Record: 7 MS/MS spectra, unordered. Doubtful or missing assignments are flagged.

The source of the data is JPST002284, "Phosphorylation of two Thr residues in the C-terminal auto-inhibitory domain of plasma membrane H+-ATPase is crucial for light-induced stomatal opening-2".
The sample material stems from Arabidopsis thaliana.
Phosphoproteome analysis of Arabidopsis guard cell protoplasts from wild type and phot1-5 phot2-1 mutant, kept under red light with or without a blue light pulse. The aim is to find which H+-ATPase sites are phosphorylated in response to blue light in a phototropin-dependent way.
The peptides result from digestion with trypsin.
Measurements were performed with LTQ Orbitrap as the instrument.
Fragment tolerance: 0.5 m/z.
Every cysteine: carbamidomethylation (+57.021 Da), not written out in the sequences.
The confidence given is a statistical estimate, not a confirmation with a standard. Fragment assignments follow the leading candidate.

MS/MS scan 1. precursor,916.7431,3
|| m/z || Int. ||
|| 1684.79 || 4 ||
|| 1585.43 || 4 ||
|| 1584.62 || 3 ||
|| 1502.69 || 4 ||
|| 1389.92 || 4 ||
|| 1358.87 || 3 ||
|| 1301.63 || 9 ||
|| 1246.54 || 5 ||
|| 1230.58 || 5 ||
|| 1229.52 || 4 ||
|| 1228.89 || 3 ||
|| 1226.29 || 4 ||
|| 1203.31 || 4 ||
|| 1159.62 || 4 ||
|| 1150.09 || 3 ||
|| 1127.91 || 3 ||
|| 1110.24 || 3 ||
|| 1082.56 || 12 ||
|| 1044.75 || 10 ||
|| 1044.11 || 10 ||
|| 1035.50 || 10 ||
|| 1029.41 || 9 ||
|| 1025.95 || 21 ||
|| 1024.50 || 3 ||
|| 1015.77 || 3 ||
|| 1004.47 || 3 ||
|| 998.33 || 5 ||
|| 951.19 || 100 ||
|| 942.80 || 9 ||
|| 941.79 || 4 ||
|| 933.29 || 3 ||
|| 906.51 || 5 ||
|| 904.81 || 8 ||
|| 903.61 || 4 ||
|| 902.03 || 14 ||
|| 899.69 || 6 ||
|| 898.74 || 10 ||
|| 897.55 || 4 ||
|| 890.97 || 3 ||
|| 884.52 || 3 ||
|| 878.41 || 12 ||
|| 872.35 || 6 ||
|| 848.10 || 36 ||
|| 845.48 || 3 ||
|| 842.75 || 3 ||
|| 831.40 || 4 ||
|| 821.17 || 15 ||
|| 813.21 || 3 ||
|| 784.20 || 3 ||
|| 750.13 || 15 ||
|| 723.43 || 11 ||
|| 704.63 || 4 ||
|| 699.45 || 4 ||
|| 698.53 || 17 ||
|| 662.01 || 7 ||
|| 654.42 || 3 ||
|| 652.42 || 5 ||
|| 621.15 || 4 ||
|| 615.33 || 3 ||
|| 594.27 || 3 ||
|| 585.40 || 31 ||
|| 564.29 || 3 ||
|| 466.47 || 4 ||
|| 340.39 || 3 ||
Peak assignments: 585.40 [y5] | 1029.41 [y9] | 1229.52 [y11] | 615.33 [y11^2] | 831.40 [y15^2] | 951.19 [y18^2] | 1044.11 [y20^2] | 662.01 [b5] | 848.10 [b7] | 1025.95 [b19^2] | 1082.56 [b20^2] | 1301.63 [b24^2] | 621.15 [b6-H3PO4] | 750.13 [b7-H3PO4] | 821.17 [b8-H3PO4] | 1035.50 [y20-NH3^2 or y20-H2O^2]
Likeliest peptide: AT[Phospho]T[Phospho]EVGEAPATTTEAETTELPEIVK
Confidence: good
Calculated mass: 2747.2079 Da | Observed mass: 2747.207 Da

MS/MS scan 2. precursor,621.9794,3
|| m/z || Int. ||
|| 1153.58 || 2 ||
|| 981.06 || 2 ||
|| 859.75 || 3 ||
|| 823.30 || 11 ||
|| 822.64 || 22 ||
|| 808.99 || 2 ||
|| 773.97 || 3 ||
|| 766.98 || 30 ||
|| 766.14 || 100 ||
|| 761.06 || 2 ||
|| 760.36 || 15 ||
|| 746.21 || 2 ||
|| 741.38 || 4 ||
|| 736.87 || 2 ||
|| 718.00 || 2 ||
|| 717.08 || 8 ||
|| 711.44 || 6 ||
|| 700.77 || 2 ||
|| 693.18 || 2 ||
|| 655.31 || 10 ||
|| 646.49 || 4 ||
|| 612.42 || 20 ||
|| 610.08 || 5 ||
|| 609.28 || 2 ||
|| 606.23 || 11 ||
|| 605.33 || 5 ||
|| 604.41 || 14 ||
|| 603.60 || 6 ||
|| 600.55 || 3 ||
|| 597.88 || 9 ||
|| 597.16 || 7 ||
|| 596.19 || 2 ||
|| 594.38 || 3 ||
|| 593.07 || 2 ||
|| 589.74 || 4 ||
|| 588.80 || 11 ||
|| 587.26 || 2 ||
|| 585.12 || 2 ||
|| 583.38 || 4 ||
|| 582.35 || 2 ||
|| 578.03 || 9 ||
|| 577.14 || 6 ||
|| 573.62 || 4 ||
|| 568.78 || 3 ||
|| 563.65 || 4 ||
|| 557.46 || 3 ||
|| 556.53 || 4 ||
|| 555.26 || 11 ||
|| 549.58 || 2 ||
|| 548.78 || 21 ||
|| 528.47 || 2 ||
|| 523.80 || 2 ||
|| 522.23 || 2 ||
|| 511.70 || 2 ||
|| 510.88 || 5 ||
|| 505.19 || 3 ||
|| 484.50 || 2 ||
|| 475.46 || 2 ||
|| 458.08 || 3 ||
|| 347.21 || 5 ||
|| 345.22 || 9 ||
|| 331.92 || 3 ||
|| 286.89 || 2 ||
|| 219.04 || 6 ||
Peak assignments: 345.22 [y3] | 555.26 [y5] | 612.42 [y6] | 597.88 [y12^2] | 1153.58 [b10] | 594.38 [y6-H2O] | 588.80 [y12-H2O^2] | 578.03 [b11-H3PO4^2] | 606.23 [b12-H3PO4^2] | 655.31 [b12^2 or b13-H3PO4^2] | 760.36 [b14^2 or b15-H3PO4^2]
Likeliest peptide: KNYS[Phospho]PPSIDAVGPIPTK
Confidence: good
Calculated mass: 1862.9179 Da | Observed mass: 1862.916 Da

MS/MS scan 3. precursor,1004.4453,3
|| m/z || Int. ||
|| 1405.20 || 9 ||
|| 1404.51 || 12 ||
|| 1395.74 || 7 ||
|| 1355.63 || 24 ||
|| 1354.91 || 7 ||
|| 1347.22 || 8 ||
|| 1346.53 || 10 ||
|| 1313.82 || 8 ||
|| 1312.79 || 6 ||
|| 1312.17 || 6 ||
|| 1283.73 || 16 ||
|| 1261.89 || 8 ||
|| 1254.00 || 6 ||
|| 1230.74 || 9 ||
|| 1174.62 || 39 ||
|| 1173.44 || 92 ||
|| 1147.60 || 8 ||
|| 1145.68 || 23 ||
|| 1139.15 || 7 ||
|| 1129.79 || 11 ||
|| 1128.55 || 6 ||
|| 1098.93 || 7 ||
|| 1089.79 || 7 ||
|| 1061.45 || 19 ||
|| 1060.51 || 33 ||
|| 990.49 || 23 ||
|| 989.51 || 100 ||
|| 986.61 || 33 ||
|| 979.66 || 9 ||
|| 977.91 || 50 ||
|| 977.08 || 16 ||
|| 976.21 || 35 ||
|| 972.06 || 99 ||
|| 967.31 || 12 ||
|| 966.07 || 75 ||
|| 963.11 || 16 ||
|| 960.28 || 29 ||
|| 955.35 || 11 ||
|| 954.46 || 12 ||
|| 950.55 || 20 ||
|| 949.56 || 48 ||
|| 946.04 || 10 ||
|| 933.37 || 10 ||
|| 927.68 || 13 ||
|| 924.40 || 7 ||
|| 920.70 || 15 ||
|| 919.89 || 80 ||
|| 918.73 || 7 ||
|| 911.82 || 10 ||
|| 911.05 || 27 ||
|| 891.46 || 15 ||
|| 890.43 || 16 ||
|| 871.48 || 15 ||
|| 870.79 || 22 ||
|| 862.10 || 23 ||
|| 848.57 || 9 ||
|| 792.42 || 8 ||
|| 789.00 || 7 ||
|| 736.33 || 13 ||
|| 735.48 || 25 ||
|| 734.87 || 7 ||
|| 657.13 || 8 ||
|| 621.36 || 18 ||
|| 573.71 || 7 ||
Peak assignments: 621.36 [y7] | 735.48 [y8] | 848.57 [y9] | 949.56 [y10] | 1145.68 [y12] | 1312.79 [y13] | 919.89 [y19^2] | 976.21 [y20^2] | 890.43 [b8] | 989.51 [b9] | 1060.51 [b10] | 1230.74 [b12] | 1404.51 [b28^2] | 1128.55 [y12-NH3] | 734.87 [y15-H3PO4^2] | 911.05 [y19-H2O^2] | 927.68 [y20-H3PO4^2] | 963.11 [y21-H3PO4^2] | 1395.74 [b28-H2O^2] | 972.06 [parent-H3PO4^3] | 736.33 [y8 M+1] | 950.55 [y10 M+1] | 990.49 [b9 M+1]
Likeliest peptide: KDEEDTTAVAIGGSAS[Phospho]SS[Phospho]PVTLNGGGFVGK
Confidence: speculative
Also possible: KDEEDTTAVAIGGSASS[Phospho]S[Phospho]PVTLNGGGFVGK (speculative); KDEEDTTAVAIGGS[Phospho]ASSS[Phospho]PVTLNGGGFVGK (speculative); KDEEDTTAVAIGGSAS[Phospho]S[Phospho]SPVTLNGGGFVGK (speculative)
These differ only in where the modification sits.
Species: Arabidopsis thaliana | Observed mass: 3010.314 Da

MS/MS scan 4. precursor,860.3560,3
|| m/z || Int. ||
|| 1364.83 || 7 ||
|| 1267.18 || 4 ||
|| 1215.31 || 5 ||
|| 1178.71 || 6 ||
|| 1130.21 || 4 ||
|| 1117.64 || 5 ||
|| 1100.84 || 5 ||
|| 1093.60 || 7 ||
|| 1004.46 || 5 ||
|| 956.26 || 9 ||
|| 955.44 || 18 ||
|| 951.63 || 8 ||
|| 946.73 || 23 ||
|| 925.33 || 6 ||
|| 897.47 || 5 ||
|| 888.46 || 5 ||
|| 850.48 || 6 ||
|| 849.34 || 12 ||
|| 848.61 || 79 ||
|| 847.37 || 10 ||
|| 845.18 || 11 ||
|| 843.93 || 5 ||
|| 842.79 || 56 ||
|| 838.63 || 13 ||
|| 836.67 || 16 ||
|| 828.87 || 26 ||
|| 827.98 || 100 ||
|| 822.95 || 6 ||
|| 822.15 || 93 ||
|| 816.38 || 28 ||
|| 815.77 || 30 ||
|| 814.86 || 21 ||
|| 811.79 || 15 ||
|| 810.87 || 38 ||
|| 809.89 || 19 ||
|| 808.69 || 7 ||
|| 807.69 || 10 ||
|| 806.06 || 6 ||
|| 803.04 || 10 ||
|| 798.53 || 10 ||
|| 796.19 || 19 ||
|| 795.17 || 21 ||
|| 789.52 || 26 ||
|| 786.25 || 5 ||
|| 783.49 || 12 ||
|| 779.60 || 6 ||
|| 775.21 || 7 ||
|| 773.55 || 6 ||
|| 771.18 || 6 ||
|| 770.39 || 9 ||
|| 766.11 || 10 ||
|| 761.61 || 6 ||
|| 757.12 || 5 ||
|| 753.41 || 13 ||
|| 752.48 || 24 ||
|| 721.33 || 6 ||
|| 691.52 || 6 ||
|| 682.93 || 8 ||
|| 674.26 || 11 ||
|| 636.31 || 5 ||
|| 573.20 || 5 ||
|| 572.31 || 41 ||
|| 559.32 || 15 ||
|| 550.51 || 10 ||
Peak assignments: 572.31 [y6] | 951.63 [y9] | 1093.60 [y11] | 682.93 [y14^2] | 636.31 [b5] | 1215.31 [b10] | 752.48 [y8-H3PO4] | 559.32 [b10-H3PO4^2] | 770.39 [b14-H2O^2] | 766.11 [b15-H3PO4^2] | 816.38 [b16-H3PO4^2] | 955.44 [b18-H3PO4^2] | 814.86 [b15^2 or y23^3] | 827.98 [parent-H3PO4^3] | 573.20 [y6 M+1]
Likeliest peptide: HSHHHHS[Phospho]SSTPSSAATPT[Phospho]PTAGAR
Confidence: speculative
Also possible: HSHHHHSS[Phospho]STPSSAATPT[Phospho]PTAGAR (speculative); HS[Phospho]HHHHSSSTPSSAATPT[Phospho]PTAGAR (speculative)
These differ only in where the modification sits.
Observed mass: 2578.046 Da

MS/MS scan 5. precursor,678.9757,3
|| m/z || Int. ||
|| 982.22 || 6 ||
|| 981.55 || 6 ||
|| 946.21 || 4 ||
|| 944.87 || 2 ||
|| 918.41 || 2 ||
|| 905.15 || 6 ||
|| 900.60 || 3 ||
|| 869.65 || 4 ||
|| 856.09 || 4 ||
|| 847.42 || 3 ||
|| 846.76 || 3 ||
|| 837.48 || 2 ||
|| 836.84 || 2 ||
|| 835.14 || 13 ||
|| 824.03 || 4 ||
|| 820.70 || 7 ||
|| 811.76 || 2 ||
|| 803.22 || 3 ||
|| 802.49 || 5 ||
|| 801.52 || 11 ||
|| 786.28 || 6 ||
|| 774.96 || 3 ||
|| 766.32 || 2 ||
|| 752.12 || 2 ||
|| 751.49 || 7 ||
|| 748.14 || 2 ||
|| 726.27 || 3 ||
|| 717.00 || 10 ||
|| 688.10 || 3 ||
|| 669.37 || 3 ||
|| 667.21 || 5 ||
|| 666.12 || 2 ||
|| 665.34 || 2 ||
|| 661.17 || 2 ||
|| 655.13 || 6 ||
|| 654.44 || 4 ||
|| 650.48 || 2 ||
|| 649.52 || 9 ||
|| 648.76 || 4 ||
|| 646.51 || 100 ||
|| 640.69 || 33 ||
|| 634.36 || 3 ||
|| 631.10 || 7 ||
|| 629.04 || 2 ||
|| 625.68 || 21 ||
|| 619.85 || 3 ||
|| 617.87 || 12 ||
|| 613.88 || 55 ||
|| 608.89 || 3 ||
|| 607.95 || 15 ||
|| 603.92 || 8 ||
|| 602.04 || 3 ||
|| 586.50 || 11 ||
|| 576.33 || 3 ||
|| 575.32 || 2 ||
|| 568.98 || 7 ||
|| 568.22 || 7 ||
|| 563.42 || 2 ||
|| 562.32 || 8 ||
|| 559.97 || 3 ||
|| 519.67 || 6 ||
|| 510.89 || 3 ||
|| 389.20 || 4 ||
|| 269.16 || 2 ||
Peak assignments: 389.20 [y3] | 575.32 [y5] | 801.52 [y7] | 900.60 [y8] | 586.50 [y10^2] | 751.49 [y14^2] | 835.14 [y15^2] | 617.87 [b11^2] | 269.16 [b3-H3PO4] | 661.17 [b6-NH3] | 766.32 [b8-H3PO4] | 568.98 [b11-H3PO4^2] | 625.68 [b12-H3PO4^2] | 774.96 [b15-H3PO4^2] | 646.51 [parent-H3PO4^3] | 802.49 [y7 M+1]
Likeliest peptide: KAS[Phospho]S[Phospho]GSADRDVILADLEK
Confidence: fair
Also possible: KAS[Phospho]SGS[Phospho]ADRDVILADLEK (speculative)
These differ only in where the modification sits.
Species: Arabidopsis thaliana | Observed mass: 2033.905 Da

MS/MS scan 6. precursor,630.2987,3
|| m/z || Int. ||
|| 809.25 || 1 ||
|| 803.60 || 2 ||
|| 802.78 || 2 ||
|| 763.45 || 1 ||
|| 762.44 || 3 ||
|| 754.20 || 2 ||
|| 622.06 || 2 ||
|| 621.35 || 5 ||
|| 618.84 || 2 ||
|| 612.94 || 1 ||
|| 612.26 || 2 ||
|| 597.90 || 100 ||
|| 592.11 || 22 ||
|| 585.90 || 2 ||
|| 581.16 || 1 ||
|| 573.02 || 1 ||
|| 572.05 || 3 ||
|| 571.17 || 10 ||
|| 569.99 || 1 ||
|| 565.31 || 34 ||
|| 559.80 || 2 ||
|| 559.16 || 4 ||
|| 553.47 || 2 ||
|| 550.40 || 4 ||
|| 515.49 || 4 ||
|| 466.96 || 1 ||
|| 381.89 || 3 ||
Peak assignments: 762.44 [y7] | 621.35 [y11^2] | 802.78 [y14^2] | 550.40 [b5-H3PO4] | 515.49 [b9-H3PO4^2] | 597.90 [parent-H3PO4^3] | 763.45 [y7 M+1]
Likeliest peptide: RKPVS[Phospho]PSQS[Phospho]PTGFGKR
Confidence: fair
Also possible: RKPVS[Phospho]PS[Phospho]QSPTGFGKR (speculative)
These differ only in where the modification sits.
Observed mass: 1887.874 Da

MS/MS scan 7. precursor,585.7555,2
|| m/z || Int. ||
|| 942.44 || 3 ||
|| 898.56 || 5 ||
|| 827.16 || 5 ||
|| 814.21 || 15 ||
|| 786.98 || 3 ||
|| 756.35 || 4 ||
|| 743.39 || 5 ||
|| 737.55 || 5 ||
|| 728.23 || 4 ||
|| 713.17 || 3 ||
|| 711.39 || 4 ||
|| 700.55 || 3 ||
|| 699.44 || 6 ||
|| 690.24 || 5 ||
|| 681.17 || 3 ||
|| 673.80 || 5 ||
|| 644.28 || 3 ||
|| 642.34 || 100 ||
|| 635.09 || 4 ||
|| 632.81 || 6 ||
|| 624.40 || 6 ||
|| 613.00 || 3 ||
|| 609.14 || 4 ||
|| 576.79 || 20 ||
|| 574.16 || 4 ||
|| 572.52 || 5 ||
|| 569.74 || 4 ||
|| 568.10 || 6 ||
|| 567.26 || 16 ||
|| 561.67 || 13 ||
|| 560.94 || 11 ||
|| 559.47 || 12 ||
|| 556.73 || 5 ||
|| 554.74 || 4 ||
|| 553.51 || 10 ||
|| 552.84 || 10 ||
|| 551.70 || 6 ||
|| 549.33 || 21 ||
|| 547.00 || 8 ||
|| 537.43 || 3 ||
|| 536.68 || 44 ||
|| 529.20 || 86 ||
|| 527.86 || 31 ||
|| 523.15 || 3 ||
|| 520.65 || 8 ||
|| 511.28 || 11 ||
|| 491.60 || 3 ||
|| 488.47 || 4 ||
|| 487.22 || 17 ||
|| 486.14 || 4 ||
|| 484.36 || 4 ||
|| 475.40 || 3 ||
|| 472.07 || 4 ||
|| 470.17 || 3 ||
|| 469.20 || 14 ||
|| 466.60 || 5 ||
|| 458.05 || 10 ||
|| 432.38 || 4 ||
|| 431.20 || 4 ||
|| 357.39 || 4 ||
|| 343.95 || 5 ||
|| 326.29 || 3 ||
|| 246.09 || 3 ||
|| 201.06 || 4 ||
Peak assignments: 343.95 [y3] | 472.07 [y4] | 529.20 [y5] | 713.17 [y7] | 814.21 [y8] | 942.44 [y9] | 458.05 [b4] | 699.44 [b7] | 898.56 [b9] | 246.09 [y3-H3PO4] | 431.20 [y5-H3PO4] | 511.28 [b5-H2O] | 201.06 [a2] | 642.34 [y6 or b6] | 536.68 [parent-H3PO4^2] | 576.79 [parent-H2O^2] | 700.55 [b7 M+1]
Likeliest peptide: DIQTALGQAS[Phospho]S
Confidence: firm
Calculated mass: 1169.4965 Da | Observed mass: 1169.496 Da